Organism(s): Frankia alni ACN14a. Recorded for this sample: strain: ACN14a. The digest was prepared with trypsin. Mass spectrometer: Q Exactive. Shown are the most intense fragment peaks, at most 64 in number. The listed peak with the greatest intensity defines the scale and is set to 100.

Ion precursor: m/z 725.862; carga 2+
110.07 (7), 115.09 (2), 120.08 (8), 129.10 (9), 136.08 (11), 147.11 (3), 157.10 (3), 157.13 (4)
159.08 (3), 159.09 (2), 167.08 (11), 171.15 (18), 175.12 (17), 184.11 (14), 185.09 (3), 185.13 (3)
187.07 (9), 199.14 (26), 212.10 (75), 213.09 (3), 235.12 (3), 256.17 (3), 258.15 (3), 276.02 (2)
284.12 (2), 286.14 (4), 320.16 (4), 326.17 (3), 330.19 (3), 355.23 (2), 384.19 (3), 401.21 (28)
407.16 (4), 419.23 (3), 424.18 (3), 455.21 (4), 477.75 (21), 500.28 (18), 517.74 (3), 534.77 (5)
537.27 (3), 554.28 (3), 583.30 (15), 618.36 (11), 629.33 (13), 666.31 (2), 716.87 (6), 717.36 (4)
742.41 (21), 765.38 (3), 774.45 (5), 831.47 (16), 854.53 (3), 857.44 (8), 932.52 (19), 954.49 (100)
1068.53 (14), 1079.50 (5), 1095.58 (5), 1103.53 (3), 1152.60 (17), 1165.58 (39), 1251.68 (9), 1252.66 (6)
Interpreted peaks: {"y1": 175.12, "y3": 401.21, "y4": 500.28, "y5": 629.33, "y6": 742.41, "y7": 857.44, "y8": 954.49, "y8++": 477.75, "y9": 1068.53, "y9++": 534.77, "y10": 1165.58, "y10++": 583.30, "b2": 187.07, "b3": 286.14, "y3-NH3": 384.19, "a2": 159.08, "a3": 258.15, "int(PN-CO)": 184.11, "int(PD-CO)": 185.09, "int(PN)": 212.10, "int(PD)": 213.09, "int(PDL)": 326.17, "int(PNPD)": 424.18, "int(PDLE)": 455.21, "int(PNPDL)": 537.27, "int(PDLEV)": 554.28, "int(PNPDLE)": 666.31}
Ranked matches:
1. ADVPNPDLEVPER - 0.99
Calculated monoisotopic mass: 1449.7100 Da | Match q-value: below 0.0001 | Protein's organism: Frankia alni | Measured neutral mass: 1449.709 Da | Order not shown by the fragments: A1-D2, P11-E12
Likely co-fragmented peptide: VVVGYTGGVGSTVVR, 2+, precursor 725.41. Ions: b2 199.14, b4 355.23, y6 618.36, y8 774.45, y9 831.47, y10 932.52, y11 1095.58, y12 1152.60, y13 1251.68